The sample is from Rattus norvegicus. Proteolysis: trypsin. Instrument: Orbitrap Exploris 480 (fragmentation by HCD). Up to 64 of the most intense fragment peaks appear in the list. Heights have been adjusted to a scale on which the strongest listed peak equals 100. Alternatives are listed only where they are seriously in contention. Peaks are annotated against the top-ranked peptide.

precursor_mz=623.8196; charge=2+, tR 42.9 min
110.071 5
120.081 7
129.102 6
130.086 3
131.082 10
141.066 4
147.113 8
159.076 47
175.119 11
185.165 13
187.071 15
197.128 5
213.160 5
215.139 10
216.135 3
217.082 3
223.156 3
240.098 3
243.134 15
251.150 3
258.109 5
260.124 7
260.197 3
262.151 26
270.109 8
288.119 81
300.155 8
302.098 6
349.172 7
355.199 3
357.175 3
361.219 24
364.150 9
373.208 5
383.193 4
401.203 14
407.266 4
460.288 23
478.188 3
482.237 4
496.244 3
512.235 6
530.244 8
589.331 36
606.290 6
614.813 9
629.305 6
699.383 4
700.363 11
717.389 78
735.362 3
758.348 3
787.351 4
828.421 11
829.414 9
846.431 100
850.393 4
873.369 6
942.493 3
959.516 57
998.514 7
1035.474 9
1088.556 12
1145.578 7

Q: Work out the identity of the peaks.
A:
y1 175.119
y2 262.151
y3 361.219
y4 460.288
y5 589.331
y6 717.389
y7 846.431
y8 959.516
y9 1088.556
y10 1145.578
b2 159.076
b3 288.119
b4 401.203
b5 530.244
b7 787.351
y6-H2O 699.383
y6-NH3 700.363
y7-H2O 828.421
y8-NH3 942.493
b2-H2O 141.066
b3-H2O 270.109
b4-H2O 383.193
b5-H2O 512.235
a2 131.082
a3 260.124
a4 373.208
prec-H2O²⁺ 614.813
EL-CO internal 215.139
EQ-H2O internal 240.098
EL internal 243.134
EQ internal 258.109
GEL internal 300.155
QEV internal 357.175

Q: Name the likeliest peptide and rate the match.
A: TGELEQEVVSR
Estimated probability: 0.99
Another precursor seems to contribute: ADDADEFGYSR (2+, m/z 623.26): b2 187.071, b3 302.098, y4 482.237, y5 629.305, y6 758.348, y7 873.369